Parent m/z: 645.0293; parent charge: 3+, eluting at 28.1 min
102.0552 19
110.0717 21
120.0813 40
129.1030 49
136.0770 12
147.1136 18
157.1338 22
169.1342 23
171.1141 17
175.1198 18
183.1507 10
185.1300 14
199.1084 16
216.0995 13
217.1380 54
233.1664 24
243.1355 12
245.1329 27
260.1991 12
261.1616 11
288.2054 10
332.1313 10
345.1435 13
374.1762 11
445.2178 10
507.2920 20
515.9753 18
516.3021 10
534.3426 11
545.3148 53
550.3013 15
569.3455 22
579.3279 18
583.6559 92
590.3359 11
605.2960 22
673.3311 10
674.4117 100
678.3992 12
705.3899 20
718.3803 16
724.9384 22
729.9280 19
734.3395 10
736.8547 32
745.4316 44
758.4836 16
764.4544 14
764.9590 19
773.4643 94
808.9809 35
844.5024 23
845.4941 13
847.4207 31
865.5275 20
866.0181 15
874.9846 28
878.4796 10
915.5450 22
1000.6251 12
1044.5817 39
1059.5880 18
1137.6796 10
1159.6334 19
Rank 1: LAPLEHIQSTATHFVLR
Confidence: 90%
PTMs: none
Precursor error: +4.1 ppm
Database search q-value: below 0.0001
From protein: AsnC protein (DEACI_1966, A0A8S0WGX5)
Location: 126-142
Organism: Acididesulfobacillus acetoxydans
Measured neutral mass: 1932.066 Da
Ion assignments:
* 583.6559 = y15+++
* 120.0813 = immonium F
* 874.9846 = y15++
* 157.1338 = a2+
* 110.0717 = immonium H
* 705.3899 = y12++
* 102.0552 = immonium E
* 1159.6334 = y10+
* 175.1198 = y1+
* 185.1300 = b2+
* 534.3426 = y4+
* 288.2054 = y2+
Likely interfering peptide: IMEAVSIPVMAK (2+), giving y1+ 147.1136, b2+ 245.1329, b3+ 374.1762, b4+ 445.2178, y5+ 545.3148, y7+ 745.4316, y8+ 844.5024, y9+ 915.5450, y10+ 1044.5817

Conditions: The specimen is from Acididesulfobacillus acetoxydans. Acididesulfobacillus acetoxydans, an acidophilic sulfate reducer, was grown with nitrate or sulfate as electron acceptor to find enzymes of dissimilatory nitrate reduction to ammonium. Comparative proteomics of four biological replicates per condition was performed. Sample details: strain: DSM 29876; material: cells; medium: anoxic basal medium with glycerol and yeast extract; time: mid-exponential phase; treatment: nitrate as electron acceptor (20 mM nitrate). Proteolysis was carried out with trypsin. Recorded with HCD fragmentation (instrument: Orbitrap Exploris 480).